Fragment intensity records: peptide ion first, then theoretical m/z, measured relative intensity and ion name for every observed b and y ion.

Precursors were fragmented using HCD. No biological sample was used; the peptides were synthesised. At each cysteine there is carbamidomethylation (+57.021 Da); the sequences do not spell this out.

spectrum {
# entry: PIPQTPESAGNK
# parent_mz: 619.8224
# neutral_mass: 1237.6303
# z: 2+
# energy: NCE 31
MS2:
* [147.113, 25%] y1
* [211.144, 24%] b2
* [261.156, 3%] y2
* [308.197, 1%] b3
* [318.177, 8%] y3
* [351.674, 2%] y7^2
* [389.214, 3%] y4
* [402.198, 1%] y8^2
* [436.255, 2%] b4
* [466.228, 2%] y9^2
* [476.246, 10%] y5
* [514.754, 100%] y10^2
* [537.303, 1%] b5
* [571.296, 5%] y11^2
* [605.289, 10%] y6
* [702.342, 46%] y7
* [803.389, 39%] y8
* [931.448, 8%] y9
* [978.489, 1%] b10
* [1028.501, 58%] y10
* [1141.585, 1%] y11
}

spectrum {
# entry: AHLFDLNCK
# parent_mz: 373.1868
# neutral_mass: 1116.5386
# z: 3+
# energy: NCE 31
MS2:
* [105.055, 1%] b2^2
* [147.113, 71%] y1
* [154.075, 1%] y2^2
* [209.103, 77%] b2
* [267.639, 3%] y4^2
* [292.645, 2%] b5^2
* [307.143, 35%] y2
* [322.187, 55%] b3
* [325.152, 3%] y5^2
* [406.208, 1%] b7^2
* [421.186, 100%] y3
* [469.256, 18%] b4
* [486.224, 1%] b8^2
* [534.270, 22%] y4
* [584.283, 79%] b5
* [649.297, 8%] y5
* [697.367, 6%] b6
}

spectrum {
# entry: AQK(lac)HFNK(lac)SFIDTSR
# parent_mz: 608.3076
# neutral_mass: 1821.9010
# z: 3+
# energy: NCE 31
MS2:
* [175.119, 74%] y1
* [182.103, 1%] y3^2
* [200.103, 22%] b2
* [262.151, 6%] y2
* [296.158, 2%] y5^2
* [363.199, 28%] y3
* [369.693, 4%] y6^2
* [478.226, 55%] y4
* [499.756, 23%] b7^2
* [537.278, 5%] b4
* [543.272, 8%] b8^2
* [570.288, 8%] y9^2
* [591.310, 100%] y5
* [673.349, 6%] b10^2
* [684.346, 13%] b5
* [712.352, 5%] y11^2
* [738.378, 50%] y6
* [781.386, 1%] b12^2
* [798.389, 11%] b6
* [812.410, 8%] y12^2
* [825.410, 33%] y7
* [998.505, 12%] b7
* [1025.526, 8%] y8
* [1085.537, 8%] b8
}

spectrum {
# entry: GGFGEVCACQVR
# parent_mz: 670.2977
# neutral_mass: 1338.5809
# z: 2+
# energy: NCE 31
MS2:
* [115.050, 1%] b2
* [175.119, 100%] y1
* [262.119, 42%] b3
* [319.140, 15%] b4
* [397.176, 4%] y6^2
* [402.246, 13%] y3
* [547.251, 5%] b6
* [562.277, 28%] y4
* [613.276, 24%] y10^2
* [633.314, 44%] y5
* [778.319, 2%] b8
* [793.344, 97%] y6
* [892.413, 65%] y7
* [1021.455, 13%] y8
* [1078.477, 41%] y9
* [1165.476, 1%] b11
}

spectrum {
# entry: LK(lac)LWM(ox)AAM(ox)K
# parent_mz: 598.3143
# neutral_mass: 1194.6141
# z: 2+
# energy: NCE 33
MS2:
* [147.113, 21%] y1
* [294.148, 17%] y2
* [314.207, 100%] b2
* [365.185, 14%] y3
* [380.707, 4%] b5^2
* [385.172, 3%] y6^2
* [427.292, 25%] b3
* [436.222, 21%] y4
* [541.772, 12%] y8^2
* [583.258, 19%] y5
* [613.371, 2%] b4
* [760.406, 2%] b5
* [769.337, 50%] y6
* [831.443, 2%] b6
* [882.421, 69%] y7
* [1082.537, 6%] y8
}

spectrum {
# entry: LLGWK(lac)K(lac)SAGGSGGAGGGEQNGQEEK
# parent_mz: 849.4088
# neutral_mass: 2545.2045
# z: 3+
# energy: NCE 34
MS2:
* [147.113, 39%] y1
* [227.175, 19%] b2
* [276.155, 23%] y2
* [284.197, 12%] b3
* [470.276, 15%] b4
* [538.236, 7%] y10^2
* [590.278, 49%] y5
* [602.265, 8%] y12^2
* [670.392, 22%] b5
* [704.321, 58%] y6
* [832.380, 28%] y7
* [870.508, 14%] b6
* [1018.444, 37%] y9
* [1075.465, 43%] y10
* [1132.487, 100%] y11
* [1142.620, 13%] b10
* [1203.524, 18%] y12
* [1260.545, 14%] y13
* [1317.567, 15%] y14
}

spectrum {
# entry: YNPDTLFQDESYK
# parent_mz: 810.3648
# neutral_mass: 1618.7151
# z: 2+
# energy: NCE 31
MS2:
* [147.113, 44%] y1
* [278.114, 75%] b2
* [310.176, 6%] y2
* [397.208, 10%] y3
* [458.706, 3%] y7^2
* [526.251, 21%] y4
* [591.241, 3%] b5
* [641.278, 10%] y5
* [671.812, 43%] y11^2
* [704.325, 1%] b6
* [769.336, 38%] y6
* [916.405, 100%] y7
* [1029.489, 65%] y8
* [1130.536, 42%] y9
* [1245.563, 15%] y10
* [1342.616, 65%] y11
}